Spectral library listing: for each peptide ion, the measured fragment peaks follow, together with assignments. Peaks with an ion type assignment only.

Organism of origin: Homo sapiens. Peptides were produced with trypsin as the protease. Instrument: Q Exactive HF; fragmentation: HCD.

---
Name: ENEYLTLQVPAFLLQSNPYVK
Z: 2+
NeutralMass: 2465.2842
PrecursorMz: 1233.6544
mz_values: [244.092,355.126,373.137,407.156,506.300,518.188,536.200,620.341,649.282,707.373,732.321,733.314,750.328,818.409,835.432,845.403,948.516,1073.534,1187.584,1376.762,1475.836,1586.879,1603.881]
intensity_values: [13,17,22,12,19,15,10,9,11,16,18,13,10,9,12,13,12,10,14,100,20,11,15]
ann: ["b(2)","b(3)-H2O","b(3)","NEY internal","y(4)","b(4)-H2O","b(4)","y(5)","b(5)","y(6)","b(6)-H2O","b(6)-NH3","b(6)","y(7)-NH3","y(7)","b(7)-H2O","y(8)","b(9)-NH3","b(10)","y(12)","y(13)","y(14)-NH3","y(14)"]
Chance of being right: 0.99